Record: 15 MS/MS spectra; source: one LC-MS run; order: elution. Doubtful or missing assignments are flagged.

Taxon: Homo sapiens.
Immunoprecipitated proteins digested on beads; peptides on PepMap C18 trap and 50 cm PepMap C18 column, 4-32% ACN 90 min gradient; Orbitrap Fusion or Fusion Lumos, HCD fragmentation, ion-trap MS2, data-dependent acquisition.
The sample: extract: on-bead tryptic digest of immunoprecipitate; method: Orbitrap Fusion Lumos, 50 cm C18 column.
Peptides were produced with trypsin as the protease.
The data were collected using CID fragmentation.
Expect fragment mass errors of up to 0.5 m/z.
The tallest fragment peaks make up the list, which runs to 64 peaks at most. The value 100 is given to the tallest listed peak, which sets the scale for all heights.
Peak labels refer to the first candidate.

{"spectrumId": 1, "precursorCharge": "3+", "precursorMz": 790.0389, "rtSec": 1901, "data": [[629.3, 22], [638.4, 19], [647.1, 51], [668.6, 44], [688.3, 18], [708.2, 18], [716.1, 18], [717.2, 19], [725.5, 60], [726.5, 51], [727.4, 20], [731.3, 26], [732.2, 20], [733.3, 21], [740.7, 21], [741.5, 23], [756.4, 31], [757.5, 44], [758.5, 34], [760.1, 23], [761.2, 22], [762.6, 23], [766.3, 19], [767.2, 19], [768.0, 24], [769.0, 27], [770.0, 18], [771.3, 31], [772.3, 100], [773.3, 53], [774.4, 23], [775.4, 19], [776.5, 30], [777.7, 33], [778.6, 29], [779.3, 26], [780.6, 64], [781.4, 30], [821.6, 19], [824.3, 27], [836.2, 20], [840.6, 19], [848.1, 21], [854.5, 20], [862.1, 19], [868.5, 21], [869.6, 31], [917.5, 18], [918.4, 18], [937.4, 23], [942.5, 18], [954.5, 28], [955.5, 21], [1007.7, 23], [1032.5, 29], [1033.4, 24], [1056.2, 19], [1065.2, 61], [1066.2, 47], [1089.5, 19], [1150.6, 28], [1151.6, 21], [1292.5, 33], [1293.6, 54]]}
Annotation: no ion series assigned
Rank 1: unidentified
Observed mass: 2367.095 Da

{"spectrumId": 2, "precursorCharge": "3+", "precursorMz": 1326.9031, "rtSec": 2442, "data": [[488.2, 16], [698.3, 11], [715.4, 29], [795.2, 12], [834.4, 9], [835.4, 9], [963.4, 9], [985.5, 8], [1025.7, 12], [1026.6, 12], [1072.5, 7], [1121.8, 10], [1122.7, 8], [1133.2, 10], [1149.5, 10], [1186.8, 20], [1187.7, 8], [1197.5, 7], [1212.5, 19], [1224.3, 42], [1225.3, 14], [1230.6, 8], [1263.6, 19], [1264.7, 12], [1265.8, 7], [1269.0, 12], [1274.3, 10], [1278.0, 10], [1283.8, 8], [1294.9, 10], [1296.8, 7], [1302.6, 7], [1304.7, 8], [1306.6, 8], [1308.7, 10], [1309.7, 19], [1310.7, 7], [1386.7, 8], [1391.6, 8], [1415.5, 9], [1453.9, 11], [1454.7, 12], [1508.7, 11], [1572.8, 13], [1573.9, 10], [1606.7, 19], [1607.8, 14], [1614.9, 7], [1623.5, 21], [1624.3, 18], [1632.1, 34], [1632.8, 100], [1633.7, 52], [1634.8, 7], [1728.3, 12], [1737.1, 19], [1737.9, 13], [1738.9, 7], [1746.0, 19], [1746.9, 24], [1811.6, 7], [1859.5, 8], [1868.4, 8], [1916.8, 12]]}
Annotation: y8 (834.4); y9 (963.4); y11 (1149.5); y12 (1263.6); y13 (1391.6); y22++ (1224.3); y29++ (1632.8); y33++ (1868.4); b6 (715.4); b9 (1072.5); b11 (1302.6); b20++ (1186.8); b22++ (1294.9); b24++ (1415.5); b26++ (1508.7); y19-H2O++ (1025.7); b6-NH3 (698.3); b4 or y4 (488.2); b34++ or y34-H2O++ (1916.8); y12 isotope (1264.7)
Rank 1: KDDENIPMETEETHLEETTESQ[Deamidated]QNGEEGTSTPEDK (prob. 30%); or KDDENIPMETEETHLEETTESQQNGEEGTSTPEDK selected as M+1 (prob. 30%); or KDDENIPMETEETHLEETTESQQN[Deamidated]GEEGTSTPEDK (prob. 20%); or something unlisted (prob. 20%)
Observed mass: 3977.687 Da

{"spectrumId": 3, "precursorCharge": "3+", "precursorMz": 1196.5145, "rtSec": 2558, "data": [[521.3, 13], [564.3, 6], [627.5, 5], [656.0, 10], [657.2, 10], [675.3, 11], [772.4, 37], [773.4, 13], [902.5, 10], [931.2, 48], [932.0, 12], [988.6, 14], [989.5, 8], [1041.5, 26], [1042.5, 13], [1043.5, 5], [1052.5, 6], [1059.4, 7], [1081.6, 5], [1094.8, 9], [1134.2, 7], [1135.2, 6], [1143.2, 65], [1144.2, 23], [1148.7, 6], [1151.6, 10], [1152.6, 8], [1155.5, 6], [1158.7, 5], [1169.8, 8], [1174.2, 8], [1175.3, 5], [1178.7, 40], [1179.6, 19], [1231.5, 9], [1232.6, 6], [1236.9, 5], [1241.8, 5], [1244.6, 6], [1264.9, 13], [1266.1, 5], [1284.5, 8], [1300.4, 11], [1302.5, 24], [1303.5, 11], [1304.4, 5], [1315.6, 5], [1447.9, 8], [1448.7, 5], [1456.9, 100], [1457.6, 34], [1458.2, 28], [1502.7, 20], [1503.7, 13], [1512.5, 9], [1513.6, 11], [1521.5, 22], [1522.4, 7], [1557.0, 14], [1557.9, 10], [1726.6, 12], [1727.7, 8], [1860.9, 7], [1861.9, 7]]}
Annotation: y7 (772.4); y10 (1041.5); y10++ (521.3); y12++ (627.5); y13++ (656.0); y18++ (902.5); y19 (1860.9); y19++ (931.2); y20++ (988.6); y22++ (1094.8); y23++ (1143.2); y24++ (1178.7); y27++ (1300.4); y30++ (1456.9); y31++ (1521.5); y32++ (1557.0); b8 (675.3); b12 (1059.4); b14 (1231.5); b15 (1302.5); b19 (1726.6); y23-H2O++ (1134.2); b8-H2O (657.2); b15-H2O (1284.5); y26++ or b28-H2O++ (1264.9); y7 isotope (773.4); y10 isotope (1042.5); b14 isotope (1232.6); b15 isotope (1303.5); b19 isotope (1727.7); y19 isotope (1861.9)
Rank 1: GGGGDMAEPSEAGDAPPDDGPPGELGPDGPDGPEEKGR selected as M+1 (prob. 90%)
Chemical formula: C146H220N42O62S
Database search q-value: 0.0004
Observed mass: 3586.522 Da (M+1 peak)

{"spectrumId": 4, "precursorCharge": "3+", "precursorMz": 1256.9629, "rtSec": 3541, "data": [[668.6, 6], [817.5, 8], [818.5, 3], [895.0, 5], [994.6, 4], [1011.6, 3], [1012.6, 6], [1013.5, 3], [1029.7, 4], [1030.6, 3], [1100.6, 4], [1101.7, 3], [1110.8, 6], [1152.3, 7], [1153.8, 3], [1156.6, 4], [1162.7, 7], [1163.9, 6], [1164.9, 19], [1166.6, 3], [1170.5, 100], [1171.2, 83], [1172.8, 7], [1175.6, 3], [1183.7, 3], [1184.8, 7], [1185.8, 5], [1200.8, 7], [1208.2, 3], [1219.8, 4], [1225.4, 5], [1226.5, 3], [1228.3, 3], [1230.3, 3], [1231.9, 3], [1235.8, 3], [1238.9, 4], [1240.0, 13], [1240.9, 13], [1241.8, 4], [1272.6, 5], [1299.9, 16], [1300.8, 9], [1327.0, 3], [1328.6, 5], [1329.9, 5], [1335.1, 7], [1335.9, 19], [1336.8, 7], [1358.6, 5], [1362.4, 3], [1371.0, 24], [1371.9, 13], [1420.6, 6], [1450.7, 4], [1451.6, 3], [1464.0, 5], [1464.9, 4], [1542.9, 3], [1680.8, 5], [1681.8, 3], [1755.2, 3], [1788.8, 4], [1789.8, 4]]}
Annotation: y11 (1162.7); y14 (1450.7); y24++ (1152.3); y25++ (1200.8); y27++ (1299.9); y28++ (1335.1); y29++ (1371.0); y31++ (1464.0); y33++ (1542.9); y37++ (1755.2); y37+++ (1170.5); b10 (1029.7); b11 (1100.6); b13 (1272.6); b24++ (1110.8); b10-H2O (1011.6); y11 isotope (1163.9); y14 isotope (1451.6)
Rank 1: IFPPETSASVAATPPPSTASAPAAVNSSASADKPLSN[Deamidated]MK (prob. 45%); or IFPPETSASVAATPPPSTASAPAAVN[Deamidated]SSASADKPLSNMK (prob. 30%); or something unlisted (prob. 25%)
These differ only in where the modification sits.
Observed mass: 3767.867 Da

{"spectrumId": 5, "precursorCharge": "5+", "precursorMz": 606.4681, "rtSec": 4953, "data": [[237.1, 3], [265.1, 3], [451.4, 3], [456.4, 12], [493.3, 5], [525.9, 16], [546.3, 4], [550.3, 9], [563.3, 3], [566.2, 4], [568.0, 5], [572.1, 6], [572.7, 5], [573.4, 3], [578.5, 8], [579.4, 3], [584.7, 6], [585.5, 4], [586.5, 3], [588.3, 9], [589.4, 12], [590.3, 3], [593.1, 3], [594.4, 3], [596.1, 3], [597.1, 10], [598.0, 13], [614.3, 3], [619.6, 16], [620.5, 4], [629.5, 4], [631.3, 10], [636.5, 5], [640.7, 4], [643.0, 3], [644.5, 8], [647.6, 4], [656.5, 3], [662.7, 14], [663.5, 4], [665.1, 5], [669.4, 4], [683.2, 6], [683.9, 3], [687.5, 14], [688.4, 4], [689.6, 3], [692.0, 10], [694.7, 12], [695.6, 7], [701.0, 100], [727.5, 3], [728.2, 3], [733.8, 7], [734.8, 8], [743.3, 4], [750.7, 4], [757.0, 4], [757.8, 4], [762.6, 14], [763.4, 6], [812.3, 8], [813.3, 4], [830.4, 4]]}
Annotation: y15+++ (619.6); y16+++ (662.7); y19+++ (762.6); b2 (265.1); b5 (614.3); b6 (743.3); b7 (830.4); b7-H2O (812.3); a2 (237.1); b7-H2O isotope (813.3)
Rank 1: TYADYESVNECMEGVCKMYEEHLKR selected as M+1 (prob. 65%); or something unlisted (prob. 35%)
Observed mass: 3027.304 Da (M+1 peak)

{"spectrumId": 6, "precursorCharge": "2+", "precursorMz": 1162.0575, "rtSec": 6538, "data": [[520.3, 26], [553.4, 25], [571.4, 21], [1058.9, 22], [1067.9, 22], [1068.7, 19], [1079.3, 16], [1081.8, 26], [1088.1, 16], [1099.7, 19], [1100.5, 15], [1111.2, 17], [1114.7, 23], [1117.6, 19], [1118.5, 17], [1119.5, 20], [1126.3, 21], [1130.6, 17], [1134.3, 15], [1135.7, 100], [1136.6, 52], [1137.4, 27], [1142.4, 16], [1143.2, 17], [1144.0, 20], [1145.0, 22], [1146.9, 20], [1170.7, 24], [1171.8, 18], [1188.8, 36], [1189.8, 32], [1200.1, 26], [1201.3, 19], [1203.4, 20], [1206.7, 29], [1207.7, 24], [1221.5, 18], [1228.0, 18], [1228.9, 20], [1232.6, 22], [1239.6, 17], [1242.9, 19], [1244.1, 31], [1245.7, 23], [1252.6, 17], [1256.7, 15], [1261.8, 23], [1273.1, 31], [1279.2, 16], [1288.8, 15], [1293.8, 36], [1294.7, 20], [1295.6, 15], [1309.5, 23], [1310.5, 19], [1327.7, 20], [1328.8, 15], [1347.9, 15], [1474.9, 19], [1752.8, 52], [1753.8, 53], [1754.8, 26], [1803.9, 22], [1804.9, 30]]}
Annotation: y5 (520.3); y11 (1135.7); y12 (1206.7); y13 (1293.8); y18 (1752.8); b6 (571.4); b12 (1117.6); b13 (1188.8); b14 (1245.7); b16 (1474.9); b19 (1803.9); b6-H2O (553.4); b12-H2O (1099.7); b13-H2O (1170.7); b12 isotope (1118.5); y11 isotope (1136.6); b13-H2O isotope (1171.8); b13 isotope (1189.8); y12 isotope (1207.7); y13 isotope (1294.7); y18 isotope (1753.8); b19 isotope (1804.9)
Rank 1: VASISLPTSCASAGTQCLISGWGN (prob. 90%)
Observed mass: 2322.100 Da

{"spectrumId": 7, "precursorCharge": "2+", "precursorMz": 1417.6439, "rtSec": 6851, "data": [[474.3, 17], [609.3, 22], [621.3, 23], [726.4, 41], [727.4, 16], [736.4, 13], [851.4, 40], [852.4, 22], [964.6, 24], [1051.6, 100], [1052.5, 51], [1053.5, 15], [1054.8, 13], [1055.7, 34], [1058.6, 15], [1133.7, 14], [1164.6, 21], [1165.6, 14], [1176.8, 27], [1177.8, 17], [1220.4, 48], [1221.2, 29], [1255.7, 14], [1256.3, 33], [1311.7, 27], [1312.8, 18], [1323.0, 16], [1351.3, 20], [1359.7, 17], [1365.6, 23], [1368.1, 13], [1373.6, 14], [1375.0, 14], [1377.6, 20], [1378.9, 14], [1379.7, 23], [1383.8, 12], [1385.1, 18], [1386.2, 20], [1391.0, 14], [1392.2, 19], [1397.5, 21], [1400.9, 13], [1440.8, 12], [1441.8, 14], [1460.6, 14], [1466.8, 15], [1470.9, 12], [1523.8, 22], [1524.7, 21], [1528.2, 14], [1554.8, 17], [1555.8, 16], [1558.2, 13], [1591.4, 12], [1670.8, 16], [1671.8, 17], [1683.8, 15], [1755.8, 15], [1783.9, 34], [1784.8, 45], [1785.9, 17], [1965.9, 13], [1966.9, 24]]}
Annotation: y4 (474.3); y5 (621.3); y6 (736.4); y7 (851.4); y8 (964.6); y9 (1051.6); y10 (1164.6); y11 (1311.7); y12 (1440.8); y13 (1554.8); y14 (1683.8); y21++ (1176.8); y22++ (1220.4); y23++ (1255.7); b9 (726.4); b16 (1523.8); b17 (1670.8); b18 (1783.9); b8-H2O (609.3); b15-NH3 (1377.6); b20-NH3 (1966.9); b9 isotope (727.4); y7 isotope (852.4); y9 isotope (1052.5); y10 isotope (1165.6); y11 isotope (1312.8); y12 isotope (1441.8); b16 isotope (1524.7); y13 isotope (1555.8); b17 isotope (1671.8); b18 isotope (1784.8)
Rank 1: AN[Ammonia-loss]GVASSGVPQEAENEFLSLDDFPDSR (prob. 70%); or something unlisted (prob. 30%)
Observed mass: 2833.273 Da

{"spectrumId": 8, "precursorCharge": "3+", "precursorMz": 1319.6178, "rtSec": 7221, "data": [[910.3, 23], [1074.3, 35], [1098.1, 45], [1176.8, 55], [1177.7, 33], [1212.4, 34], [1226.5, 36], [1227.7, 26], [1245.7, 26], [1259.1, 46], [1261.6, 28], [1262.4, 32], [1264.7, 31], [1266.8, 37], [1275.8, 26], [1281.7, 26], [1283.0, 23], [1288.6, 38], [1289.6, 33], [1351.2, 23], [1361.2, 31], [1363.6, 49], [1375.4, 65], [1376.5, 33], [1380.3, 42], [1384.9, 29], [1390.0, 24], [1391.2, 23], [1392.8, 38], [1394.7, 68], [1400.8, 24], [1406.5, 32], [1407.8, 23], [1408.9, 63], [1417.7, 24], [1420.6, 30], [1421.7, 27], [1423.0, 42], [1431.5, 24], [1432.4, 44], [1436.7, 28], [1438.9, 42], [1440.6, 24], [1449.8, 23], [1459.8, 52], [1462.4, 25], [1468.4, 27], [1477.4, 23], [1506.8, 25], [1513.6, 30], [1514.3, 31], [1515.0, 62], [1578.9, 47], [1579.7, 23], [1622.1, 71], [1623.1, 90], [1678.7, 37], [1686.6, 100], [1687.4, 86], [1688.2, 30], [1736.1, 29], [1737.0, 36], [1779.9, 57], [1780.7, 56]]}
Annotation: y10 (1288.6); y15++ (910.3); y19++ (1176.8); y20++ (1226.5); y21++ (1261.6); y23++ (1375.4); y25++ (1514.3); y26++ (1578.9); y27++ (1622.1); y28++ (1686.6); y30++ (1779.9); b14 (1506.8); b13-H2O (1417.7); y10 isotope (1289.6)
Rank 1: LGEVSVESEN[+0.9840]YVQAVEEFQSCLNLQEQYLEAHDR (prob. 20%); or LGEVSVESENYVQAVEEFQSCLN[+0.9840]LQEQYLEAHDR (prob. 15%); or LGEVSVESENYVQ[+0.9840]AVEEFQSCLNLQEQYLEAHDR (prob. 15%); or LGEVSVESENYVQAVEEFQSCLNLQEQYLEAHDR selected as M+1 (prob. 15%); or something unlisted (prob. 35%)
Observed mass: 3955.832 Da

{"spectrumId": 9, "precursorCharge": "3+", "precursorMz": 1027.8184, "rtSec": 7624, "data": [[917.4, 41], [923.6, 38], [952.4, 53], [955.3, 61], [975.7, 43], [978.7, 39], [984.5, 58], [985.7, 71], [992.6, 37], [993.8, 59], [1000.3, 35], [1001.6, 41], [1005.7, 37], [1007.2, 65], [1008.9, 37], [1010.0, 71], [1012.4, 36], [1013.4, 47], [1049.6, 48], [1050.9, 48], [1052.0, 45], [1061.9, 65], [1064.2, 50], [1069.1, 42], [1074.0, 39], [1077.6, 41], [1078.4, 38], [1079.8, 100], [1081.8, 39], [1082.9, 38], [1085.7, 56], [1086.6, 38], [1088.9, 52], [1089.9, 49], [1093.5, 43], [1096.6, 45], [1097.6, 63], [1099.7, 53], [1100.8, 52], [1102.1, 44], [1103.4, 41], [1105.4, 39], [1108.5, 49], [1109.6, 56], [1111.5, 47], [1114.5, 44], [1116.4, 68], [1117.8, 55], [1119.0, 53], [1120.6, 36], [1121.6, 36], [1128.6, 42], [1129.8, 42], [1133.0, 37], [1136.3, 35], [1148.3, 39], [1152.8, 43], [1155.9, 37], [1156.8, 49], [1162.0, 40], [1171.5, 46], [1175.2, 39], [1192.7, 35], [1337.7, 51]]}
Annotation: no ion series assigned
Rank 1: unassigned
Observed mass: 3080.433 Da

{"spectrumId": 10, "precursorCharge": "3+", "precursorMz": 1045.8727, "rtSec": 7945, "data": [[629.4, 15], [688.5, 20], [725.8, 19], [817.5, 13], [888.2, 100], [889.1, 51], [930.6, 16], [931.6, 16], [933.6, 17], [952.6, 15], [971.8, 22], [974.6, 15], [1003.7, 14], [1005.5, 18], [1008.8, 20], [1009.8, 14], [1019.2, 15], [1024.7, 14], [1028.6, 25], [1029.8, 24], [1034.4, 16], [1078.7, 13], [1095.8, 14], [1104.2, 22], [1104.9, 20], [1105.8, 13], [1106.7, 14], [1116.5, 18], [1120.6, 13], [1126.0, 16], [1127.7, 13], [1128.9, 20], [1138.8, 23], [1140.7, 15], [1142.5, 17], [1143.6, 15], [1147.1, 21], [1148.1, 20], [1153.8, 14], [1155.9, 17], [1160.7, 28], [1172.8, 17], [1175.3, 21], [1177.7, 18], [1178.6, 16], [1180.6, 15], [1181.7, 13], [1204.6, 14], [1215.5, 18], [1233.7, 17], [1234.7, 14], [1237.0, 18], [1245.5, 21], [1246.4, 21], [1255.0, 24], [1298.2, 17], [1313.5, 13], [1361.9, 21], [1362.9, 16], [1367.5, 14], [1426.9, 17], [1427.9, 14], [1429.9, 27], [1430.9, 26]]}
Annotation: y6 (688.5); y7 (817.5); y9 (1005.5); y11 (1177.7); y21++ (1147.1); b6 (629.4); b13 (1426.9); y11 isotope (1178.6); b13 isotope (1427.9)
Rank 1: MVLDAVTLNNLEIFLNGTN[Deamidated]GSTEGTLLER (prob. 60%); or MVLDAVTLNNLEIFLN[Deamidated]GTNGSTEGTLLER (prob. 5%); or something unlisted (prob. 35%)
These differ only in where the modification sits.
Observed mass: 3134.596 Da

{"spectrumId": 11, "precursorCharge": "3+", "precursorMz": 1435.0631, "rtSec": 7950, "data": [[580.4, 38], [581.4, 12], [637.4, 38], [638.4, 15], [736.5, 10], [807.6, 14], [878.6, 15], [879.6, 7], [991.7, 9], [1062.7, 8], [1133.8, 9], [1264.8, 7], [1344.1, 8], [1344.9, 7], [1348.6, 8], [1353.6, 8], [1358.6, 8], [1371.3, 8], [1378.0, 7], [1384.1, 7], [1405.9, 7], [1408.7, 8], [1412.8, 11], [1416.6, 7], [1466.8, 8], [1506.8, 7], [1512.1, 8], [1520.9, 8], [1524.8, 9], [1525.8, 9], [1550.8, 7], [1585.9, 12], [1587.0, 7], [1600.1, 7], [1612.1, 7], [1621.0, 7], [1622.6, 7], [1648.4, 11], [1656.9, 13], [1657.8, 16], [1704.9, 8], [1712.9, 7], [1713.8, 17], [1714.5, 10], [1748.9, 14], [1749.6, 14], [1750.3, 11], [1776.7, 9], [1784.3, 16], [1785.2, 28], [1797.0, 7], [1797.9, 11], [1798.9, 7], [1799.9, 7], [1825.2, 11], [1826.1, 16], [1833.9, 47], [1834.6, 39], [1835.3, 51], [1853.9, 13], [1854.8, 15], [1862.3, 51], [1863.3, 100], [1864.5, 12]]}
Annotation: y5 (580.4); y6 (637.4); y7 (736.5); y8 (807.6); y9 (878.6); y10 (991.7); y11 (1062.7); y12 (1133.8); y13 (1264.8); y14 (1378.0); y15 (1506.8); b28++ (1585.9); b30++ (1656.9); b31++ (1713.8); b32++ (1748.9); b34++ (1833.9); b35++ (1862.3); b34-H2O++ (1825.2); y5 isotope (581.4); y6 isotope (638.4); y9 isotope (879.6)
Rank 1: LVNFIVSDSGAHVLNSWTQEDQN[Deamidated]LQELMAALAAVGPPNPR (prob. 50%); or LVNFIVSDSGAHVLNSWTQEDQNLQ[Deamidated]ELMAALAAVGPPNPR (prob. 10%); or LVN[Deamidated]FIVSDSGAHVLNSWTQEDQNLQELMAALAAVGPPNPR (prob. 10%); or LVNFIVSDSGAHVLN[Deamidated]SWTQEDQNLQELMAALAAVGPPNPR (prob. 5%); or something unlisted (prob. 25%)
These differ only in where the modification sits.
Observed mass: 4302.167 Da

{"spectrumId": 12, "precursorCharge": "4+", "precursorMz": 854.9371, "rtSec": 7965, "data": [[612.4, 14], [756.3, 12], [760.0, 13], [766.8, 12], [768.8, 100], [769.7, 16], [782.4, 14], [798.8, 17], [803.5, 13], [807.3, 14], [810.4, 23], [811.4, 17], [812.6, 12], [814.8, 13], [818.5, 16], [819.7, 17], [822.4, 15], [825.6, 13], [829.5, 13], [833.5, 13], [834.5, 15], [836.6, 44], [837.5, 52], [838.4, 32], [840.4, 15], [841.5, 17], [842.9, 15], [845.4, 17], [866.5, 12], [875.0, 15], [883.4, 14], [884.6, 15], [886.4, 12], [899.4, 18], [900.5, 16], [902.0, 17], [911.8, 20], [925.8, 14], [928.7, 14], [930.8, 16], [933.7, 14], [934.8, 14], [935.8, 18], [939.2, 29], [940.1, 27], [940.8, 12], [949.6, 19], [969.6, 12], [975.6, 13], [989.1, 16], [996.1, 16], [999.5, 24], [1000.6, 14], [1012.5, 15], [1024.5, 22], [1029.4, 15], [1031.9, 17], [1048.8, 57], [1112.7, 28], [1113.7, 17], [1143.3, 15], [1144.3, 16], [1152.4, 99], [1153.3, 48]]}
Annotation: y7 (928.7); y17++ (989.1); y21++ (1152.4); y21+++ (768.8); b7 (612.4); b9 (782.4); b11 (999.5); b12 (1112.7); b11 isotope (1000.6); b12 isotope (1113.7)
Rank 1: AAGELGIAVCNIPSAAVEETADSTICHILNLYR selected as M+2 (prob. 85%); or something unlisted (prob. 15%)
Observed mass: 3415.719 Da (M+2 peak)

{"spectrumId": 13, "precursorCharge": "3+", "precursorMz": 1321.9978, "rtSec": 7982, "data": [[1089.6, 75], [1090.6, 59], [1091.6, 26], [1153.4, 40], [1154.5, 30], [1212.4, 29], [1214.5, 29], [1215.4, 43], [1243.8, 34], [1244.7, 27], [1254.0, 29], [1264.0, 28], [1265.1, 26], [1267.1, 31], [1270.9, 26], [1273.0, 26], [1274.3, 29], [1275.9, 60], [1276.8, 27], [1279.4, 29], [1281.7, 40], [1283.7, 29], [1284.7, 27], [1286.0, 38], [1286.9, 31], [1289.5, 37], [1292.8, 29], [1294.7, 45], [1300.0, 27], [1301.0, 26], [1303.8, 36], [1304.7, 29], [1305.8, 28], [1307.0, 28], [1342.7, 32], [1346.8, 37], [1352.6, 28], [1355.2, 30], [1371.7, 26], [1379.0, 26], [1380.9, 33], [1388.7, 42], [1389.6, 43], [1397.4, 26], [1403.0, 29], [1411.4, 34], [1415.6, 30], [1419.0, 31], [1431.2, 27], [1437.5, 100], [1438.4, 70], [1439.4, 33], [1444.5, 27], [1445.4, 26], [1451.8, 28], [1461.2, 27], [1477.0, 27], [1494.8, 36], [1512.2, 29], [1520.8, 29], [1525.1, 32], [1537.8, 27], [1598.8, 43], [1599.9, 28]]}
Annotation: y12 (1388.7); y14 (1598.8); y26++ (1437.5); b10 (1089.6); b10 isotope (1090.6); y12 isotope (1389.6); y14 isotope (1599.9)
Rank 1: RVNSDCDSVLPSNFLLGGNIFDPLNLNSLLDEEVSR selected as M+2 (prob. 55%); or something unlisted (prob. 45%)
Observed mass: 3962.972 Da (M+2 peak)

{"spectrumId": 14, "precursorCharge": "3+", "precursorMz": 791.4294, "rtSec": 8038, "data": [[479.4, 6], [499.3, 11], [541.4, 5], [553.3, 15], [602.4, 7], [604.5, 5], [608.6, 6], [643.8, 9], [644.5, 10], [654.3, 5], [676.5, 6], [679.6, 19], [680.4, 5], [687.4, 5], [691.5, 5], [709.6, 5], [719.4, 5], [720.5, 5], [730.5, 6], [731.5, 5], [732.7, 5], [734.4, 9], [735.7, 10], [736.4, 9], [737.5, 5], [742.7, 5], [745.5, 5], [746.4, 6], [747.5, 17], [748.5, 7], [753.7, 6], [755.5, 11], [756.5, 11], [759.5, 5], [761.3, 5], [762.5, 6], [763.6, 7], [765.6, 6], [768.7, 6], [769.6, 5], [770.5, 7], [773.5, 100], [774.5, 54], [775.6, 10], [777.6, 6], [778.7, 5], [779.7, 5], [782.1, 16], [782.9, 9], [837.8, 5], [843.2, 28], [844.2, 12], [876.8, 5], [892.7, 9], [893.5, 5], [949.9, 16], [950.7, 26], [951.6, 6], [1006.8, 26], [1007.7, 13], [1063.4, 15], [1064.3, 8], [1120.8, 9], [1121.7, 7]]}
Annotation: y6 (602.4); y12++ (643.8); y13++ (679.6); y16++ (843.2); y17++ (892.7); y18++ (949.9); y19++ (1006.8); y20++ (1063.4); y21++ (1120.8); y21+++ (747.5); b6 (687.4)
Rank 1: MDILDVLTLAAQELSRPGCLGR selected as M+1 (prob. 90%)
Observed mass: 2371.266 Da (M+1 peak)

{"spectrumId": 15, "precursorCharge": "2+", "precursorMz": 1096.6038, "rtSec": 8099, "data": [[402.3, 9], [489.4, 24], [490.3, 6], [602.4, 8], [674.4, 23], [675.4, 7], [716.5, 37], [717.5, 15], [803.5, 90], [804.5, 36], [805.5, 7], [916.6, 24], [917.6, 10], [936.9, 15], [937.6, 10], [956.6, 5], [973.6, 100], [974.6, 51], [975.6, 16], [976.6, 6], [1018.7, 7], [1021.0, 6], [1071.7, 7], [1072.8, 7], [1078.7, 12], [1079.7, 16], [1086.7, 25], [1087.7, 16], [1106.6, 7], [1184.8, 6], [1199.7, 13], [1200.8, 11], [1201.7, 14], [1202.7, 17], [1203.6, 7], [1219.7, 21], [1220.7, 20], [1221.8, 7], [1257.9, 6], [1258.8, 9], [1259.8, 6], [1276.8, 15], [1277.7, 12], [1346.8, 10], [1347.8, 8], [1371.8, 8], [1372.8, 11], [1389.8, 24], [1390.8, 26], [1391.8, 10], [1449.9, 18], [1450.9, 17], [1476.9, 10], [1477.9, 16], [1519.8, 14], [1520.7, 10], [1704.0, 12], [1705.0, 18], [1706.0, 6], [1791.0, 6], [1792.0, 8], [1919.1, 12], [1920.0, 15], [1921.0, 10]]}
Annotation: y3 (402.3); y4 (489.4); y6 (716.5); y7 (803.5); y8 (916.6); y9 (973.6); y10 (1086.7); y11 (1199.7); y12 (1346.8); y13 (1449.9); b10 (1106.6); b11 (1219.7); b12 (1276.8); b13 (1389.8); b14 (1476.9); b16 (1704.0); b17 (1791.0); b18 (1919.1); y9-NH3 (956.6); b11-H2O (1201.7); b11-NH3 (1202.7); b12-H2O (1258.8); b13-H2O (1371.8); b13-NH3 (1372.8); a10 (1078.7); y4 isotope (490.3); y6 isotope (717.5); y7 isotope (804.5); y8 isotope (917.6); y9 isotope (974.6); y11 isotope (1200.8); b11-NH3 isotope (1203.6); b11 isotope (1220.7); b12 isotope (1277.7); y12 isotope (1347.8); y13 isotope (1450.9); b18 isotope (1920.0)
Rank 1: SNILDSICFLLGISNLSQVR (prob. 90%)
Observed mass: 2191.193 Da